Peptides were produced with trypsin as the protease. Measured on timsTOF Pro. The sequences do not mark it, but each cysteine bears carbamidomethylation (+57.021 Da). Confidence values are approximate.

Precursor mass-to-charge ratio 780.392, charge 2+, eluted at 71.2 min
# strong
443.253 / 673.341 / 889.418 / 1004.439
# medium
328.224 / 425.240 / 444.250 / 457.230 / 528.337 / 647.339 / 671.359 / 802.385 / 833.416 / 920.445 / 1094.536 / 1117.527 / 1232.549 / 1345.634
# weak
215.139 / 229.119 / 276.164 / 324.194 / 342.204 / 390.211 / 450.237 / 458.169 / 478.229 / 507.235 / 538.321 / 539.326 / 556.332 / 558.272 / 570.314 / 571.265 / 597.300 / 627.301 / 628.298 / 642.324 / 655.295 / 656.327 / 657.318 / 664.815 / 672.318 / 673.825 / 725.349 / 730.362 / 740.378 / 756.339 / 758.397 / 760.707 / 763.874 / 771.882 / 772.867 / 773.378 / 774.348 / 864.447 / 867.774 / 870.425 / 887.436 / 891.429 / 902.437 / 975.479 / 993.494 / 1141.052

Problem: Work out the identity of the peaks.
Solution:
m/z 276.164: y_2 +TR
m/z 390.211: y_3 +N
m/z 673.341: y_5 +PW
m/z 802.385: y_6 +E
m/z 889.418: y_7 +S
m/z 1004.439: y_8 +D
m/z 1117.527: y_9 +I
m/z 1232.549: y_10 +D
m/z 1345.634: y_11 +L
m/z 215.139: b_2 +TL
m/z 328.224: b_3 +L
m/z 443.253: b_4 +D
m/z 556.332: b_5 +I
m/z 671.359: b_6 +D
m/z 758.397: b_7 +S
m/z 887.436: b_8 +E
m/z 558.272: y_4-18
m/z 656.327: y_5-17
m/z 664.815: y_11-17^2
m/z 425.240: b_4-18
m/z 538.321: b_5-18
m/z 740.378: b_7-18
m/z 528.337: a_5
m/z 771.882: prec-17^2
m/z 229.119: LD internal
m/z 342.204: LLD internal
m/z 457.230: LDID internal

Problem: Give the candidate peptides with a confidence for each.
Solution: TLLDIDSEPWNTR
Est. probability: 0.99
Close rivals: none

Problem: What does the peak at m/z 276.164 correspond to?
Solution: Identity of m/z 276.164: y_2 - the last 2 residues (TR), charge 1+.